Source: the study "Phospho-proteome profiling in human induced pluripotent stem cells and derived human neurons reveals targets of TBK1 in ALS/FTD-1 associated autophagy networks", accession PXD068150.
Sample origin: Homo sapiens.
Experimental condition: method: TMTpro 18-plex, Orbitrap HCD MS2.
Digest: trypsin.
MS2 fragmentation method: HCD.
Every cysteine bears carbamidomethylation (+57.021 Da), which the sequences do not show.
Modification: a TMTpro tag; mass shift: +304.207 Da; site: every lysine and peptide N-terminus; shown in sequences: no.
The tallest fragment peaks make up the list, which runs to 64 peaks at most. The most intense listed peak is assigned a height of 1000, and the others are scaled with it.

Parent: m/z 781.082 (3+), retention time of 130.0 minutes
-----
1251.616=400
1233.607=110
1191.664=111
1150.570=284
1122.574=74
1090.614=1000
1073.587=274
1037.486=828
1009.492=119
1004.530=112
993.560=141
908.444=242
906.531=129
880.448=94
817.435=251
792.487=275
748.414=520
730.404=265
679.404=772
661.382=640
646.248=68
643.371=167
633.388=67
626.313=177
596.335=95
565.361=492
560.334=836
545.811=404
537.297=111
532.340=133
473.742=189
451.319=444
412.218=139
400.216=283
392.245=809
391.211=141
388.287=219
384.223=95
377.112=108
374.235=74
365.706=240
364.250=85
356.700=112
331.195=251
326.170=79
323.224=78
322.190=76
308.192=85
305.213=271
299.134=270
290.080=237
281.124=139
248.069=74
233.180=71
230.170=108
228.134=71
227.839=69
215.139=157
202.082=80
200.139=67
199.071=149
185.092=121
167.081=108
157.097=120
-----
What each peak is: 451.319 y1 | 565.361 y2 | 679.404 y3 | 792.487 y4 | 906.531 y5 | 993.560 y6 | 1090.614 y7 | 545.811 y7++ | 1191.664 y8 | 596.335 y8++ | 392.245 b1 | 560.334 b3 | 661.382 b4 | 748.414 b5 | 908.444 b6 | 1037.486 b7 | 1150.570 b8 | 1251.616 b9 | 1073.587 y7-NH3 | 537.297 y7-NH3++ | 643.371 b4-H2O | 730.404 b5-H2O | 1233.607 b9-H2O | 364.250 a1 | 532.340 a3 | 633.388 a4 | 880.448 a6 | 1009.492 a7 | 1122.574 a8 | 157.097 int PS-CO | 167.081 int PS-H2O | 185.092 int PS | 200.139 int NL-CO | 202.082 int SN | 215.139 int LT | 228.134 int NL | 248.069 int SC | 281.124 int PSN-H2O | 290.080 int CE | 299.134 int PSN | 377.112 int SCE | 412.218 int PSNL | 646.248 int PATSCE | 305.213 tag ion
Top candidate: SPATSCELTPSNLNNK - very high
Modifications: only the fixed ones
Calculated monoisotopic mass: 2340.2241 Da
Backbone bonds with an ion: 14 of 15
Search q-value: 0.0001